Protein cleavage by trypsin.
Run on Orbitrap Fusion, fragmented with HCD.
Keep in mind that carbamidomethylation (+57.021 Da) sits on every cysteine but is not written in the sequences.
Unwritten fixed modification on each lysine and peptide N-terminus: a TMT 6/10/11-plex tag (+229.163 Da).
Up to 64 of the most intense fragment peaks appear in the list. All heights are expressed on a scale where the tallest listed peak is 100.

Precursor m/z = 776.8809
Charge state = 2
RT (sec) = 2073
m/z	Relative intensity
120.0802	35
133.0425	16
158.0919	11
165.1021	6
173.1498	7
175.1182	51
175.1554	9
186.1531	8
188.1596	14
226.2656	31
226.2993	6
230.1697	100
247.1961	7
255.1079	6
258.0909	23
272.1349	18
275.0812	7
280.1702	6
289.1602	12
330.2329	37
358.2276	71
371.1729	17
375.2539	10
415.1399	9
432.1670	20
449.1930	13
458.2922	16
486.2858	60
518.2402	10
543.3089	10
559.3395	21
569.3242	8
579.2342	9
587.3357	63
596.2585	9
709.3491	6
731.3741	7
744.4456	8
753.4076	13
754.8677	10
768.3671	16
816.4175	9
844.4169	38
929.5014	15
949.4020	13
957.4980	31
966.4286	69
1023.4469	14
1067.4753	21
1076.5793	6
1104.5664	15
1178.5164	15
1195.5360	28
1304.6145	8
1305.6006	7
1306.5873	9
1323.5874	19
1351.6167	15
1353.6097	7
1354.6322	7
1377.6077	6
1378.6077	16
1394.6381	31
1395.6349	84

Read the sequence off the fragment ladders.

The precursor ion (m/z 776.8809, charge 2+) has a neutral mass of 1551.747 Da.

y series (read from the C-terminus; start 19.018, water plus a proton):
y1 175.1182: +156.1004 = R
y2 289.1602: +114.0420 = N
y3 449.1930: +160.0328 = C(+57.02)
y4 596.2585: +147.0655 = F
y5 709.3491: +113.0906 = L/I
y7 966.4286: +257.0795 = a gap, perhaps C(+57.02) + P
y8 1067.4753: +101.0467 = T
y9 1195.5360: +128.0607 = Q
MH+ - last y ion: 357.22 = Q with the terminal +229.16

Stepping through the b ions from the N-terminus, beginning from a proton (1.007):
b1 358.2276: +357.2203 = Q with the terminal +229.16
b2 486.2858: +128.0582 = Q
b3 587.3357: +101.0499 = T
b5 844.4169: +257.0812 = a gap, perhaps C(+57.02) + P, or E + Q
b6 957.4980: +113.0811 = L/I
b7 1104.5664: +147.0684 = F
Last b ion to whole peptide (MH+, less water): 430.18 = a gap (residues unknown)

These singly charged ions give only part of the sequence: QQT{257.0812}LFCNR. Each L may be isoleucine.

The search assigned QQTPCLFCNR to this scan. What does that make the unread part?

- PC(+57.02): calculated 257.083, observed 257.0812
Its calculated mass is 1551.749 Da, and the precursor gives 1551.747.

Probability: 99%
Assignments: 120.0802 Imm-F; 133.0425 Imm-C(cam); 158.0919 y1-NH3; 175.1182 y1; 230.1697 tag ion; 258.0909 PC internal; 272.1349 y2-NH3; 275.0812 CN internal; 289.1602 y2; 330.2329 a1; 358.2276 b1; 371.1729 PCL internal; 432.1670 y3-NH3; 449.1930 y3; 458.2922 a2; 486.2858 b2; 518.2402 PCLF internal; 559.3395 a3; 569.3242 b3-H2O; 579.2342 y4-NH3; 587.3357 b3; 596.2585 y4; 709.3491 y5; 768.3671 p-NH3^2; 816.4175 a5; 844.4169 b5; 929.5014 a6; 949.4020 y7-NH3; 957.4980 b6; 966.4286 y7; 1067.4753 y8; 1076.5793 a7; 1104.5664 b7; 1178.5164 y9-NH3; 1195.5360 y9